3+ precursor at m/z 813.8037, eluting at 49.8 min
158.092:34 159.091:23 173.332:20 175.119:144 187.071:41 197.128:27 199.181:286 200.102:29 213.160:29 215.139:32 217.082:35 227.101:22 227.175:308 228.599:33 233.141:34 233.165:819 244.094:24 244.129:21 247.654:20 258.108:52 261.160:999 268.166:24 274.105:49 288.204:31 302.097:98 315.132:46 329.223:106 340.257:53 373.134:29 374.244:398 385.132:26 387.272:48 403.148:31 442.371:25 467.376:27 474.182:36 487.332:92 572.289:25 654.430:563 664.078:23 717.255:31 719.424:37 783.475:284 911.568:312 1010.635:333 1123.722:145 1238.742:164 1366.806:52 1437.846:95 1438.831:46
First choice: FLILITDGEAQDIVKEPAVVLR
Match confidence: confident, 99%
Formula: C112H187N27O33 | Calculated monoisotopic mass: 2438.3785 Da | Mass error: +4.4 ppm | Bond coverage: 14 of 21 | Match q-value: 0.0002 | Source protein: Collagen alpha-6(VI) chain (COL6A6, A6NMZ7) | Position in protein: 725-746 | Protein's organism: Homo sapiens | Precursor neutral mass: 2438.389 Da
Ions assigned: 158.092 -> y1-NH3, 175.119 -> y1, 187.071 -> internal GE, 197.128 -> internal IT-H2O, 199.181 -> internal LI-CO, 200.102 -> internal AQ, 213.160 -> internal IV, 215.139 -> internal IT, 217.082 -> internal TD, 227.101 -> internal EP, 227.175 -> internal LI, 233.165 -> a2, 244.094 -> internal QD, 258.108 -> internal GEA, 261.160 -> b2, 268.166 -> internal PAV, 274.105 -> internal TDG, 288.204 -> y2, 302.097 -> internal DGE, 315.132 -> internal AQD, 340.257 -> internal LIL, 373.134 -> internal DGEA, 374.244 -> b3, 387.272 -> y3, 403.148 -> internal TDGE, 487.332 -> b4, 654.430 -> y6, 719.424 -> y13(2+), 783.475 -> y7, 911.568 -> y8, 1010.635 -> y9, 1123.722 -> y10, 1238.742 -> y11, 1366.806 -> y12, 1437.846 -> y13

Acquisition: The sample is from Homo sapiens. Recorded for this sample: clinical group: healthy. Protease for the digest: trypsin. Which instrument and fragmentation? Q Exactive and HCD.